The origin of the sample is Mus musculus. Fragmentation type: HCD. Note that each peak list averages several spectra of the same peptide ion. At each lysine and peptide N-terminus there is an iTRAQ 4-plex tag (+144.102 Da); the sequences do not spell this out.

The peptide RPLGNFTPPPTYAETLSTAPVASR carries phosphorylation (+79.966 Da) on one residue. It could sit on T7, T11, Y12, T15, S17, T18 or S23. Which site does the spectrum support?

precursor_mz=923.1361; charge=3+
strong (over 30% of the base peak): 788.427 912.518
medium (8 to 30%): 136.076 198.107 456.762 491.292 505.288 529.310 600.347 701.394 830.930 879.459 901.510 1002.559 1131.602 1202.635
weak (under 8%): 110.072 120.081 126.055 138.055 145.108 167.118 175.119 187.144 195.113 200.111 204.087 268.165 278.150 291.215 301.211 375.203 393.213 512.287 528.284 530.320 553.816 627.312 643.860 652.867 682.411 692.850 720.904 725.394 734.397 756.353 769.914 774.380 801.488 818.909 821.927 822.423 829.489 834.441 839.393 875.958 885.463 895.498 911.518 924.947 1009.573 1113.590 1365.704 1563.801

Putting the modification on T7 matches y16^2 at 830.930, y17^2 at 879.459 and y15 at 1563.801; putting it on T11 does not. The assignment to T7 agrees with y16^2 at 830.930, y17^2 at 879.459 and y15 at 1563.801, while the assignment to Y12 does not. The modification must be on T7, not on T15, to fit y16^2 at 830.930, y10 at 1002.559 and y11 at 1131.602. The modification is placed on T7, which gives RPLGNFT[+79.9663]PPPTYAETLSTAPVASR.

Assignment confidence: secure, 99%
Fragment annotation:
175.12 → y1
529.31 → y5
600.35 → y6
701.39 → y7
788.43 → y8
901.51 → y9
1002.56 → y10
1131.60 → y11
1202.64 → y12
1365.70 → y13
1563.80 → y15
830.93 → y16^2
879.46 → y17^2
301.21 → b1
682.41 → b5
829.49 → b6
818.91 → b13^2
512.29 → y5-NH3
1113.59 → y11-H2O
821.93 → y16-H2O^2
822.42 → y16-NH3^2
912.52 → b7-H3PO4
456.76 → b7-H3PO4^2
1009.57 → b8-H3PO4
505.29 → b8-H3PO4^2
553.82 → b9-H3PO4^2
652.87 → b11-H3PO4^2
692.85 → b11-H2O^2
734.40 → b12-H3PO4^2
774.38 → b12-H2O^2
769.91 → b13-H3PO4^2
834.44 → b14-H3PO4^2
924.95 → b15-H2O^2
801.49 → a6
167.12 → internal PP-CO
195.11 → internal PP
268.17 → internal PLG
393.21 → internal PPPT
627.31 → internal PPPTYA
120.08 → immonium F
136.08 → immonium Y
145.11 → intact tag
530.32 → y5 isotope